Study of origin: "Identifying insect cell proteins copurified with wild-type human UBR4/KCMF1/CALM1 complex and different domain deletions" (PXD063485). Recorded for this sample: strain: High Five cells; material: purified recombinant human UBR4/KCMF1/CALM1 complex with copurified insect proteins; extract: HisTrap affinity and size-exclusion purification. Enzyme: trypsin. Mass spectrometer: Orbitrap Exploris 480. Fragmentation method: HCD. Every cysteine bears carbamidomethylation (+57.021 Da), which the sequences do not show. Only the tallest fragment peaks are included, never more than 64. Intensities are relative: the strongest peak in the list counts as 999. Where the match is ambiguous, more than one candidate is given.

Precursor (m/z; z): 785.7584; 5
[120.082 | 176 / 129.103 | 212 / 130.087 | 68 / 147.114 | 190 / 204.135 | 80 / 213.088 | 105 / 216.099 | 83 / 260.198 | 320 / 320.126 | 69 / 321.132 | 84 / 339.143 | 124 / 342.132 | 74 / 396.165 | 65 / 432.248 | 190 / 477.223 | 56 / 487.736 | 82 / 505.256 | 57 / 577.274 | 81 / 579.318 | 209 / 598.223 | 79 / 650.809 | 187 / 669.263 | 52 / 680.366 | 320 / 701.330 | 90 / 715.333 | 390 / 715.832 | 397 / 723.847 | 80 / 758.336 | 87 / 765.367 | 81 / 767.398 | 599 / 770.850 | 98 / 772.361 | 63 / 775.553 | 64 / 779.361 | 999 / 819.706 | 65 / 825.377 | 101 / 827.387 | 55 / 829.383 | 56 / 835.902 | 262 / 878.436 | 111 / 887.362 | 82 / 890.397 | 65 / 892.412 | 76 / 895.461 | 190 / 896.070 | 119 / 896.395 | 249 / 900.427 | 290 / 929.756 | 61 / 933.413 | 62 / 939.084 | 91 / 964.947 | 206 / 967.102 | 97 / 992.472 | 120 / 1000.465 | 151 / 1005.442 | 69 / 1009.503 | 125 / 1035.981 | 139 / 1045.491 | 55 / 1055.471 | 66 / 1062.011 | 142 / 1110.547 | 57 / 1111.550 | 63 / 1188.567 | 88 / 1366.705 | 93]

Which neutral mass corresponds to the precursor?
The value is 3923.756 Da, the product of (m/z − 1.00728) and 5.

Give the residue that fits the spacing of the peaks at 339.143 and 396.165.
The spacing of 57.022 matches glycine (G), whose residue mass is 57.021.

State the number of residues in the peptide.
Residue count: 35.

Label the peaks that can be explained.
y1 +K at 147.114; y2 +I at 260.198; y4 +GD at 432.248; y5 +F at 579.318; y6 +T at 680.366; y7 +S at 767.398; y8 +Q at 895.461; y9 +N at 1009.503; y9++ at 505.256; y10 +T at 1110.547; b3 +SNH at 339.143; b4 +G at 396.165; b6 +SD at 598.223; b7 +A at 669.263; b11++ at 577.274; b12++ +F at 650.809; b13++ +E at 715.333; b13+++ at 477.223; b14++ +Q at 779.361; b15++ +L at 835.902; b16++ +E at 900.427; b17++ +E at 964.947; b18++ +A at 1000.465; b19++ +A at 1035.981; b22+++ +KDC at 825.377; b24+++ +PD at 896.070; b25+++ +E at 939.084; y1-H2O at 129.103; y1-NH3 at 130.087; y8-NH3 at 878.436; y9-NH3 at 992.472; b3-H2O at 321.132; b14-NH3++ at 770.850; b15-NH3++ at 827.387; int PD at 213.088; int TN at 216.099; int FGD at 320.126; int PDE at 342.132; imm F at 120.082; b13++ isotope at 715.832; y10 isotope at 1111.550

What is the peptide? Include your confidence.
SNHGSDASLRQFEQLEEAAKDCPDETNQSTFGDIK, probability 99%

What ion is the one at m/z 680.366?
The peak at m/z 680.366 belongs to y6, i.e. the last 6 residues (TFGDIK), charge 1+.

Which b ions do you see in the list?
b3, b4, b6, b7, b11, b12, b13, b14, b15, b16, b17, b18, b19, b22, b24 and b25.

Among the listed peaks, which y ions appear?
y1, y2, y4, y5, y6, y7, y8, y9 and y10.